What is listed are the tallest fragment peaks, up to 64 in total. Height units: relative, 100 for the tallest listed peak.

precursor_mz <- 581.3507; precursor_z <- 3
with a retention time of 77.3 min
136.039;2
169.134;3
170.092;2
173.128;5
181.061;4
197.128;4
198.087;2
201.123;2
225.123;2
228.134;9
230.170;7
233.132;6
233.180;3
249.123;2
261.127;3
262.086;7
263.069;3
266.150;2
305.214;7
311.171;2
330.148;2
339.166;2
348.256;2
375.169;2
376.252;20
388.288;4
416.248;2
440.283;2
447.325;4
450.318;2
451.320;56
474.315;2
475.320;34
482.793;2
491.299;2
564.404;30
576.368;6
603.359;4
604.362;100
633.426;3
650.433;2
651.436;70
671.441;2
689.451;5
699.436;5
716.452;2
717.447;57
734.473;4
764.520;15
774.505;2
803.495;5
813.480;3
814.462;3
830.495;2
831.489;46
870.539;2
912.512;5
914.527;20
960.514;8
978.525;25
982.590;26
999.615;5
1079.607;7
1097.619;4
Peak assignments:
* 451.320 = y1
* 564.404 = y2
* 651.436 = y3
* 764.520 = y4
* 376.252 = b1
* 475.320 = b2
* 604.362 = b3
* 717.447 = b4
* 831.489 = b5
* 978.525 = b6
* 633.426 = y3-18
* 699.436 = b4-18
* 813.480 = b5-18
* 814.462 = b5-17
* 914.527 = b6-64
* 960.514 = b6-18
* 348.256 = a1
* 447.325 = a2
* 576.368 = a3
* 689.451 = a4
* 803.495 = a5
* 173.128 = IS-28 internal
* 201.123 = IS internal
* 228.134 = LN internal
* 233.132 = M(ox)I-28 internal
* 261.127 = M(ox)I internal
* 262.086 = NM(ox) internal
* 375.169 = LNM(ox) internal
* 305.214 = tag ion
Interpretation: (tmtpro)-AVELNM(ox)ISLK(tmtpro), 0.99
Theoretical neutral mass: 1741.0305 Da
Mass error: -0.1 ppm
Cleavages seen: 9 of 9
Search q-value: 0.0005
Precursor neutral mass: 1741.030 Da
Order not shown by the fragments: none

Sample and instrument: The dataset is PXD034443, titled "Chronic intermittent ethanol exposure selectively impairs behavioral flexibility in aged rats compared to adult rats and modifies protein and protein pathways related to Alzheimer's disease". Species of origin: Rattus norvegicus. Sample conditions: material: hippocampus; time: young adult (8 weeks old at start); tmt mix: ethanol gavage and water gavage rats; fraction: 10. Proteins were proteolysed with trypsin. Data were collected on Q Exactive HF.